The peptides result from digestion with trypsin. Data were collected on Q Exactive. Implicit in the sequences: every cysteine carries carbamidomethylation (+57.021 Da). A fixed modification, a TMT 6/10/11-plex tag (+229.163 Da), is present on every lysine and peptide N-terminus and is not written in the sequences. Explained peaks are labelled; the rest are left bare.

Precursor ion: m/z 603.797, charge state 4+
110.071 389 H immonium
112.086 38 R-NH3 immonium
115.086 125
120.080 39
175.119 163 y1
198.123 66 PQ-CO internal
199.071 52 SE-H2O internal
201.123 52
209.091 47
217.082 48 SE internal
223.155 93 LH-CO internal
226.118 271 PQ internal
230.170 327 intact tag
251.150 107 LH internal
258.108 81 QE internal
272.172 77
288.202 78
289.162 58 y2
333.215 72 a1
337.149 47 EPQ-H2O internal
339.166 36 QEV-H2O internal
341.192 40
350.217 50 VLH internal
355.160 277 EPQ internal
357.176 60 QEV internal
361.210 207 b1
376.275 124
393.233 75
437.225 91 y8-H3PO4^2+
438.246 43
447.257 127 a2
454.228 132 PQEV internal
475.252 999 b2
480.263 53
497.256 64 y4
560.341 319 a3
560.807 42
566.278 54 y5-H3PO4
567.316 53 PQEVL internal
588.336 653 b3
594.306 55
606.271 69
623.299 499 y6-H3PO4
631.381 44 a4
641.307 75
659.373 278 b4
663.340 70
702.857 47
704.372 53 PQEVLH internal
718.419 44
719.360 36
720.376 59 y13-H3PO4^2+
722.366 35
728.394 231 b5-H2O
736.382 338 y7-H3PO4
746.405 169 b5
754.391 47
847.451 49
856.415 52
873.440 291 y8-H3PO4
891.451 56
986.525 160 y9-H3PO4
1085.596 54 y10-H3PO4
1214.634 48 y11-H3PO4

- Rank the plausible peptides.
  MNLASEPQEVLHIGS[+79.9663]AHNR
ID confidence: high, 99%

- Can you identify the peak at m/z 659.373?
  What appears at m/z 659.373 is b4, namely the first 4 residues (MNLA), charge 1+.